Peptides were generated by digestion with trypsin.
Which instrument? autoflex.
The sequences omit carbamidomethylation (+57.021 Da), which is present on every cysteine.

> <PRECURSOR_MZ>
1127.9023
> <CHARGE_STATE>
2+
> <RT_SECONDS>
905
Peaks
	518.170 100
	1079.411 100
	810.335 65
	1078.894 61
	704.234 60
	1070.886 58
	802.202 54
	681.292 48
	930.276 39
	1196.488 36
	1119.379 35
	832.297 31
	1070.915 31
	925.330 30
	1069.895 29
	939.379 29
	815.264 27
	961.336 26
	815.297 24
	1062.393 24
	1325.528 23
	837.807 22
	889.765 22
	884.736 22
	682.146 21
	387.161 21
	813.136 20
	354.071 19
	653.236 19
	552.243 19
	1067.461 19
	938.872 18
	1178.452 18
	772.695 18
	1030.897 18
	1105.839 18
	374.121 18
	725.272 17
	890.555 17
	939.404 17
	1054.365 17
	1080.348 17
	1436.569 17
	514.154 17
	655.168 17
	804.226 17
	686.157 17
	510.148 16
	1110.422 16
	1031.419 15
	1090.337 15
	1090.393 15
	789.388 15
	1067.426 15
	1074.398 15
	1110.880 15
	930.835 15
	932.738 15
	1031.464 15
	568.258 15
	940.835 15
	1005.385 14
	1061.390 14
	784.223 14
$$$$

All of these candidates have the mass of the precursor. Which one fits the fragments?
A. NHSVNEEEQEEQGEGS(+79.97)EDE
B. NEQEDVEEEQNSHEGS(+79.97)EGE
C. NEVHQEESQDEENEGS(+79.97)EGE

Choice A (NHSVNEEEQEEQGEGS(+79.97)EDE).

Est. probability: 99%
Interpreted peaks:
m/z 802.202: y7
m/z 930.276: y8
m/z 1070.886: y18++
m/z 552.243: b5
m/z 681.292: b6
m/z 810.335: b7
m/z 939.379: b8
m/z 1067.426: b9
m/z 1196.488: b10
m/z 1325.528: b11
m/z 1054.365: b18++
m/z 374.121: y3-H2O
m/z 518.170: y5-H3PO4
m/z 704.234: y7-H3PO4
m/z 832.297: y8-H3PO4
m/z 961.336: y9-H3PO4
m/z 1090.393: y10-H3PO4
m/z 1178.452: b10-H2O
m/z 1436.569: b12-NH3
m/z 1005.385: b18-H3PO4++
m/z 1078.894: precursor-H3PO4++
m/z 1119.379: precursor-NH3++
m/z 354.071: int(EGS(+79.97))